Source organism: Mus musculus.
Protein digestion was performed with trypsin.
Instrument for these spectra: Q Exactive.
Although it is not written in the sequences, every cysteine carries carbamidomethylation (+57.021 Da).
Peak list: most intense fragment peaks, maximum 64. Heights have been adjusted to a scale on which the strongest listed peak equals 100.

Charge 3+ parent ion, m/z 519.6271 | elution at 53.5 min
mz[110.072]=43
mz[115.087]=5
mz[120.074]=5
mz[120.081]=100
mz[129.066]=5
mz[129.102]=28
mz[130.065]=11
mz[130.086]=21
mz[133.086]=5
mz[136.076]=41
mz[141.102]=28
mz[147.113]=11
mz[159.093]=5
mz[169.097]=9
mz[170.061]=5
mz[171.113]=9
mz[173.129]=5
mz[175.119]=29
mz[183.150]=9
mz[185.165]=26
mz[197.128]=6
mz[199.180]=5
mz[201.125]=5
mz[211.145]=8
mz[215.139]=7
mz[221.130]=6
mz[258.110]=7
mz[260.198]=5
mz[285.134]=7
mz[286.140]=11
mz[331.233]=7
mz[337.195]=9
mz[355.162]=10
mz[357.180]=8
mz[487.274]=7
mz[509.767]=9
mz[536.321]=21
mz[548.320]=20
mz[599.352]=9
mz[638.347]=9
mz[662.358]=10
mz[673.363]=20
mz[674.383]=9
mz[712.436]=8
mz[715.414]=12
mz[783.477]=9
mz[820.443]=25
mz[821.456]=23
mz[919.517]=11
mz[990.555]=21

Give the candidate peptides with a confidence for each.
#1 LPAADVAVFHTFLR [very strong, 99%]

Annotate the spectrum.
110.07 imm H, 120.08 imm F, 141.10 int(PA-CO), 169.10 int(PA), 171.11 int(VA), 175.12 y1, 183.15 a2, 211.15 b2, 258.11 int(AAD), 285.13 int(FH), 286.14 int(ADV), 337.20 y5++, 355.16 int(PAAD), 357.18 int(AADV), 487.27 y8-NH3++, 536.32 y4, 638.35 b7, 820.44 y6, 919.52 y7, 990.56 y8